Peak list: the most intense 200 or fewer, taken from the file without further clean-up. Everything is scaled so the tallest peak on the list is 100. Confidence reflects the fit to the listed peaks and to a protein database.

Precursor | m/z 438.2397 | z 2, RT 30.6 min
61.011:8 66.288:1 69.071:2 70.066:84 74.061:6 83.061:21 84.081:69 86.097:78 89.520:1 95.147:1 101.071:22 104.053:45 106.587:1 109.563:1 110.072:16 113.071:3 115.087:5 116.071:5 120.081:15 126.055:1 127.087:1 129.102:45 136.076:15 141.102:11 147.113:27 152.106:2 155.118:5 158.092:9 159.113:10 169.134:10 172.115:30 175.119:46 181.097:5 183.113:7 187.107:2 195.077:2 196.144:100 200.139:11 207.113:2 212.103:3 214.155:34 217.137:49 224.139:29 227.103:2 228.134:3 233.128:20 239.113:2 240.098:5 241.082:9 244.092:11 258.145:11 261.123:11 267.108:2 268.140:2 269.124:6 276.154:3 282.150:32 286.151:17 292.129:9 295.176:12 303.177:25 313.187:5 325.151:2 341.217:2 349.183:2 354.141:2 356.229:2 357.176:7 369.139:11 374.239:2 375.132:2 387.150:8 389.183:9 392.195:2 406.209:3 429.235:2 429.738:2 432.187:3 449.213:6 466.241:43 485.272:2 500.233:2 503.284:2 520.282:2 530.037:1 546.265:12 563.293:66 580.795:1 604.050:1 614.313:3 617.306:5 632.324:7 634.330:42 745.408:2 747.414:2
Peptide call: QLAPYQR
Reliability: 0.99
Mods: none
Monoisotopic mass: 874.4661 Da
Protein: Carboxypeptidase Y (PRC1, P00729)
Residues: 355-361
Protein's organism: Saccharomyces cerevisiae
Measured neutral mass: 874.465 Da
Specificity: one end was not made by the enzyme
Explained peaks:
175.119: y1
303.177: y2
466.241: y3
563.293: y4
282.150: y4²⁺
634.330: y5
747.414: y6
313.187: b3
158.092: y1-NH3
286.151: y2-NH3
449.213: y3-NH3
546.265: y4-NH3
617.306: y5-NH3
224.139: b2-H2O
295.176: b3-H2O
101.071: a1
214.155: a2
429.235: precursor-H2O²⁺
233.128: int(PY-CO)
261.123: int(PY)
292.129: int(YQ)
389.183: int(PYQ)
70.066: imm(P)
86.097: imm(L/I)
136.076: imm(Y)
429.738: precursor-H2O²⁺ 13C

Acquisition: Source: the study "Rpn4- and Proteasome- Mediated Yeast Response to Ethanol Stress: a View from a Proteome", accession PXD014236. The biological material was derived from Saccharomyces cerevisiae. Cells lysed by sonication in ProteaseMAX, reduced, alkylated, trypsin digested, desalted on Oasis HLB. Nano LC C18 (120 min gradient) on Q Exactive HF, DDA top 15. The sample: medium: YPD. The peptides result from digestion with trypsin. Instrument | Q Exactive HF.